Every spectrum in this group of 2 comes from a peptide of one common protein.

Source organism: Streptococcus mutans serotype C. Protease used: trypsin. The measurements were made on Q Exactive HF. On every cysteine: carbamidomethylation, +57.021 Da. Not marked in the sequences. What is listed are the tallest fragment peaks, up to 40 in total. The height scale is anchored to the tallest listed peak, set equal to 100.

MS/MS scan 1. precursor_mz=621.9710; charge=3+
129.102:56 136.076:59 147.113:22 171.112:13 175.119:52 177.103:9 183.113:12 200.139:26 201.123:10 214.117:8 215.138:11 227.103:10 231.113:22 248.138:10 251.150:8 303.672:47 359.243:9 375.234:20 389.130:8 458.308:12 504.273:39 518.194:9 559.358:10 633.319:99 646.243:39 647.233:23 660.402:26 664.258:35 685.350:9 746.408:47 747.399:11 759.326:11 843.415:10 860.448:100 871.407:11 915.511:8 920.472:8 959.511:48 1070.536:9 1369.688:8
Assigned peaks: 175.119: y1 +R, 375.234: y3 +SI, 504.273: y4 +E, 633.319: y5 +E, 746.408: y6 +I, 860.448: y7 +N, 959.511: y8 +V, 664.258: b6, 843.415: y7-17, 1070.536: y9-17, 1369.688: y12-17, 685.350: y12-17^2, 518.194: b5-17, 646.243: b6-18, 647.233: b6-17, 759.326: b7-18, 248.138: a2, 183.113: internal SI-18, 201.123: internal SI, 214.117: internal VN, 389.130: internal SDGE
Proposed peptide: QFSDGEIQVNIEESIR (90%)

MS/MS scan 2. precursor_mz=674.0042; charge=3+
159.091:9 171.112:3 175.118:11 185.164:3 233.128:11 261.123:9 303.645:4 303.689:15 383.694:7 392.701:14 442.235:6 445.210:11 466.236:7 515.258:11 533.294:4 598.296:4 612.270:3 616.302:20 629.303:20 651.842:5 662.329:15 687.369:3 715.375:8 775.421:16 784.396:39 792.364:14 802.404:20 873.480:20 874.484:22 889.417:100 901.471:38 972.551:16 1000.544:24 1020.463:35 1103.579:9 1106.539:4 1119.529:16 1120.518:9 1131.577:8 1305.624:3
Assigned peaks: 175.118: y1 +R, 466.236: y4 +GYA, 629.303: y5 +Y, 792.364: y6 +Y, 889.417: y7 +P, 445.210: y7^2, 1020.463: y8 +M, 1119.529: y9 +V, 1305.624: y11 +SV, 515.258: b5, 616.302: b6 +T, 715.375: b7 +V, 802.404: b8 +S, 901.471: b9 +V, 1000.544: b10 +V, 1131.577: b11 +M, 612.270: y5-17, 598.296: b6-18, 784.396: b8-18, 392.701: b8-18^2, 442.235: b9-18^2, 873.480: a9, 972.551: a10, 1103.579: a11, 233.128: internal PY-28, 261.123: internal PY
Proposed peptide: RASAETVSVVMPYYGYAR (99%)

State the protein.
Ribose-phosphate pyrophosphokinase 1 (prs1, Q8DWM2).

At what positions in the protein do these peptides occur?
QFSDGEIQVNIEESIR (36-51), RASAETVSVVMPYYGYAR (81-98).

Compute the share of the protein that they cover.
Coverage: 34 of 322 residues, 11%.